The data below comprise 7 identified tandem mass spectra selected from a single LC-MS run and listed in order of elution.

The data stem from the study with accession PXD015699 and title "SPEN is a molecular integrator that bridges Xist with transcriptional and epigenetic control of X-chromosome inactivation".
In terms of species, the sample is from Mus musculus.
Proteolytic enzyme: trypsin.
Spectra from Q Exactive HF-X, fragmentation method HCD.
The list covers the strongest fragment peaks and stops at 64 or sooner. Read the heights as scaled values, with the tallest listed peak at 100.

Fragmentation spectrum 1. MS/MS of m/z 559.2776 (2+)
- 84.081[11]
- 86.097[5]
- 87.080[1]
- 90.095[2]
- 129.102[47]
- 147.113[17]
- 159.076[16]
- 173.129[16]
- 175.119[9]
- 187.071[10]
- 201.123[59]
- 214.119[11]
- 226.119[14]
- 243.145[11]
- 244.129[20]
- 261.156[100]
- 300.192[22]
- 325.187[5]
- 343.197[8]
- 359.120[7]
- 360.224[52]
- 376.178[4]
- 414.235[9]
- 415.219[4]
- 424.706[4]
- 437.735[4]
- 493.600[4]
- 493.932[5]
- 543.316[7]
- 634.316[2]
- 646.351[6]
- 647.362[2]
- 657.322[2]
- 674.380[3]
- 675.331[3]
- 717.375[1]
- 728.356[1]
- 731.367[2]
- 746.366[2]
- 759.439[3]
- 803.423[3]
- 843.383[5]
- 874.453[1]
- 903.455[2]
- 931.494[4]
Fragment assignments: 147.113 y1 +K | 646.351 y6 | 759.439 y7 +L | 437.735 y8^2+ +D | 187.071 b2 +DA | 359.120 b4 +GD | 728.356 b8 | 843.383 b9 +D | 129.102 y1-H2O | 159.076 a2 | 84.081 Imm-K-NH3 | 86.097 Imm-L/I
First choice: DAGDLAKGDQK
Posterior probability: 0.90
Other possibilities: none
Precursor error: -0.4 ppm
Precursor neutral mass: 1116.541 Da
Order taken from the database: D1-A2, A6-G8

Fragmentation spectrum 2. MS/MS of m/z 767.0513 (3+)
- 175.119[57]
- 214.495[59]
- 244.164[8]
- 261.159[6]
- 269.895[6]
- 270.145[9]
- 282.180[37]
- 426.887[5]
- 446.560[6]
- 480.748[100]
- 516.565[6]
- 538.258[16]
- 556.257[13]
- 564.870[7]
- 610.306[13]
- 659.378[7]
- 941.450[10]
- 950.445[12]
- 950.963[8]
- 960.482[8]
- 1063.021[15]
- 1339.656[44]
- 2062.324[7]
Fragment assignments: 175.119 y1 +R | 610.306 y5 | 960.482 y8 +GHR | 480.748 y8^2+ | 538.258 y9^2+ +D | 270.145 b3 +APT | 1339.656 b12 | 950.963 b17^2+ | 1063.021 b19^2+ +SH | 950.445 y16-NH3^2+
First choice: APTIQTQAQREDGHRPNSHR
Posterior probability: 0.90
Other possibilities: none
Precursor error: -0.2 ppm
Protein: RNA polymerase II-associated factor 1 homolog (Paf1, Q8K2T8)
Precursor neutral mass: 2298.132 Da
Order taken from the database: A1-T3, I4-E11, G13-R15, P16-N17, S18-H19

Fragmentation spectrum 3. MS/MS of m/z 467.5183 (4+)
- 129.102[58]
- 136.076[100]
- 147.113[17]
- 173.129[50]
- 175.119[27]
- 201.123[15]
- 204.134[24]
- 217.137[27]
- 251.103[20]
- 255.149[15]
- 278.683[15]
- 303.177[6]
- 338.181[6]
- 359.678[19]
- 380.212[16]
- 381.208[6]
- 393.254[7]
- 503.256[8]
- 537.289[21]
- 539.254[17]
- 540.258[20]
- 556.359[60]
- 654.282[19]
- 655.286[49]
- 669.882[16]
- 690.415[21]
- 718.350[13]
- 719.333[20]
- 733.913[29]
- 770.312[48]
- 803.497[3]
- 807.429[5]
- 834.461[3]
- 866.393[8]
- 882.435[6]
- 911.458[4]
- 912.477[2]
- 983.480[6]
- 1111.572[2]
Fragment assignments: 175.119 y1 +R | 556.359 y5 | 278.683 y5^2+ | 393.254 y7^2+ +TK | 669.882 y12^2+ | 733.913 y13^2+ +Q | 201.123 b2 +VT | 173.129 a2
First choice: VTSLQGRPQDTKPGVKR
Posterior probability: 0.90
Other possibilities: none
Precursor error: +0.3 ppm
Protein: RNA-binding protein 33 (Rbm33, Q9CXK9)
Precursor neutral mass: 1866.044 Da
Order taken from the database: V1-T2, S3-L4, G6-D10, T11-K12, P13-K16

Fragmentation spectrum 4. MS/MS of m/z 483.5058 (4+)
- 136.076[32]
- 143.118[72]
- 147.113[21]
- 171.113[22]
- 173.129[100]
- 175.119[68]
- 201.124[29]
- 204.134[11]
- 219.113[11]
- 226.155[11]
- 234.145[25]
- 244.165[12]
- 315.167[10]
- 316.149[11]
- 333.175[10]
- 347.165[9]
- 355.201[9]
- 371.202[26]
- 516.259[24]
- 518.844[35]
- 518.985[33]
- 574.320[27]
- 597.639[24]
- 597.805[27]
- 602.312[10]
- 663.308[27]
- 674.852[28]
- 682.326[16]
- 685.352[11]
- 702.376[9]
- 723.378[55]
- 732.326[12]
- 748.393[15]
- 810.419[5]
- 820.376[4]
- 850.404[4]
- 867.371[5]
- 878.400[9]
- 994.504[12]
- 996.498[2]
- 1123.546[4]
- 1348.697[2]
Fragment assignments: 175.119 y1 +R | 682.326 y6 | 810.419 y7 +K | 994.504 y9 +PS | 1123.546 y10 +E | 1348.697 y12 +PK | 674.852 y12^2+ | 723.378 y13^2+ +P | 171.113 b2 +GL | 143.118 a2 | 316.149 int SLD
First choice: GLSLDPPKEPSKGSHPER
Posterior probability: 0.90
Other possibilities: none
Precursor error: +1.7 ppm
Protein: Multivesicular body subunit 12A (Mvb12a, Q78HU3)
Precursor neutral mass: 1929.994 Da
Order taken from the database: G1-L2, S3-D5, P7-K8, P10-S11, G13-E17

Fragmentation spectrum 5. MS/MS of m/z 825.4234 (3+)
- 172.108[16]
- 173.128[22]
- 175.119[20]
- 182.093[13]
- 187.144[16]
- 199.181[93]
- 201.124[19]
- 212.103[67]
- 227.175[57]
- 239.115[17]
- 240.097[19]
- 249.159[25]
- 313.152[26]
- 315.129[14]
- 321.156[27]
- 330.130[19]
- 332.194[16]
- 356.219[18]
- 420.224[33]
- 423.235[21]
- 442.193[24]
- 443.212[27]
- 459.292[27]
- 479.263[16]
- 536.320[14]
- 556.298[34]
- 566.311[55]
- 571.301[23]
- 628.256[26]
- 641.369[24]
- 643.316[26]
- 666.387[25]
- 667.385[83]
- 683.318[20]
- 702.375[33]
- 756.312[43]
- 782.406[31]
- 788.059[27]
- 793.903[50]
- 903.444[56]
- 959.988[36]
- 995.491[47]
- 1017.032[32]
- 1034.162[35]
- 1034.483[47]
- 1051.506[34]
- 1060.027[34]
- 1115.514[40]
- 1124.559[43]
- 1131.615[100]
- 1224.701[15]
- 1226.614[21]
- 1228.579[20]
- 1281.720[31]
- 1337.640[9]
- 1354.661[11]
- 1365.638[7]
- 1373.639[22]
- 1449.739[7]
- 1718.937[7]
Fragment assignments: 459.292 y4 | 702.375 y7 +GAD | 420.224 y8^2+ +H | 1226.614 y13 | 1354.661 y14 +Q | 903.444 y18^2+ | 959.988 y19^2+ +L | 995.491 y20^2+ +A | 1060.027 y21^2+ +E | 1124.559 y22^2+ +E | 227.175 b2 +LL | 356.219 b3 +E | 556.298 b5 +EA | 201.124 y2-NH3 | 1337.640 y14-NH3 | 1051.506 y21-NH3^2+ | 199.181 a2 | 330.130 int EEA | 443.212 int LEEA
First choice: LLEEALISNHQAAGSTHGADLQAK
Posterior probability: 0.90
Other possibilities: none
Precursor error: -3.1 ppm
Protein: ATP-dependent DNA helicase Q5 (Recql5, Q8VID5)
Precursor neutral mass: 2473.248 Da
Order taken from the database: I7-H10, A12-T16, G18-D20, L21-K24

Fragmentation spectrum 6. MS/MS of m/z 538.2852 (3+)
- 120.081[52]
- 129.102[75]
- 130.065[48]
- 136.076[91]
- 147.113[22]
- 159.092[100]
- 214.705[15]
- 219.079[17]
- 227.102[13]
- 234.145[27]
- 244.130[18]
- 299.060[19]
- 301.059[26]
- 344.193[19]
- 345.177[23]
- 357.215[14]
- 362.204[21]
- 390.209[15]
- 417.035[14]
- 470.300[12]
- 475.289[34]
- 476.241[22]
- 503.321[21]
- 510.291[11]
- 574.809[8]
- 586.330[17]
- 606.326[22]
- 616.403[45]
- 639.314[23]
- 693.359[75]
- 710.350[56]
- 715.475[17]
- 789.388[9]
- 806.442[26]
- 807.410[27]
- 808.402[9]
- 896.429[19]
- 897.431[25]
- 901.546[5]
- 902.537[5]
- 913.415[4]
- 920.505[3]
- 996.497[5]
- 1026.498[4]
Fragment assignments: 147.113 y1 +K | 234.145 y2 +S | 362.204 y3 +Q | 475.289 y4 +I | 606.326 y5 +M | 693.359 y6 +S | 806.442 y7 +L | 807.410 b6 | 129.102 y1-H2O | 344.193 y3-H2O | 345.177 y3-NH3 | 789.388 b6-H2O | 219.079 int SM | 244.130 int DK | 136.076 Imm-Y | 159.092 Imm-W
First choice: YDKTWLLSMIQSK
Posterior probability: 0.99
Other possibilities: none
Precursor error: +0.4 ppm
Protein: Nuclear RNA export factor 1 (Nxf1, Q99JX7)
Precursor neutral mass: 1611.834 Da
Order taken from the database: Y1-L6

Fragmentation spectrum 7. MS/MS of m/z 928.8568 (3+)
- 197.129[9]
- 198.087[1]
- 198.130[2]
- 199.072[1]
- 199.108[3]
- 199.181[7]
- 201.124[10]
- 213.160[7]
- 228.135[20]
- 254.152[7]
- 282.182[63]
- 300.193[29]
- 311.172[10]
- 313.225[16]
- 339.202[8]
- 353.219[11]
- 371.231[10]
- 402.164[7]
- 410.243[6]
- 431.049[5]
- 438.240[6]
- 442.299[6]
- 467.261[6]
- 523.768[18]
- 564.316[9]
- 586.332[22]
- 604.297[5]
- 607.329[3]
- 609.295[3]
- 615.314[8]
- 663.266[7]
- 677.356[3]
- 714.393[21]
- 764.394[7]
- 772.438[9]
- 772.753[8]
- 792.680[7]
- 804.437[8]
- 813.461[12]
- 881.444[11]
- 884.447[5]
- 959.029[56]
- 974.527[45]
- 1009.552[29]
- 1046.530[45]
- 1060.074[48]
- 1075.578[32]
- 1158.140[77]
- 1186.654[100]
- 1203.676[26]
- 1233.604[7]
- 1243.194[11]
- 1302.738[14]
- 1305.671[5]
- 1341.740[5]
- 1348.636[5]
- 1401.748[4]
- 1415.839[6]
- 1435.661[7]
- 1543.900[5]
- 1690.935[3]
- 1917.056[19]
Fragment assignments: 677.356 y6 | 764.394 y7 +S | 974.527 y9 +PL | 1075.578 y10 +T | 1203.676 y11 +K | 1302.738 y12 +V | 1415.839 y13 +L | 1543.900 y14 +Q | 772.438 y14^2+ | 1690.935 y15 +F | 1917.056 y17 +PE | 959.029 y17^2+ | 1009.552 y18^2+ +T | 1060.074 y19^2+ +T | 1158.140 y21^2+ +PV | 1186.654 y22^2+ +G | 1243.194 y23^2+ +L | 300.193 b3 +VSL | 282.182 b3-H2O | 197.129 int PV | 199.108 int TP | 201.124 int SL | 213.160 int LV | 254.152 int GPV | 371.231 int SLLG | 615.314 int PEFQL | 198.130 int PV isotope
First choice: VSLLGPVTTPEFQLVKTPLSSSLSQR
Posterior probability: 0.99
Other possibilities: none
Precursor error: +1.9 ppm
Protein: Rac GTPase-activating protein 1 (Racgap1, Q9WVM1)
Precursor neutral mass: 2783.549 Da
Order taken from the database: V1-L3, P6-V7, P10-E11, P18-L19, S21-R26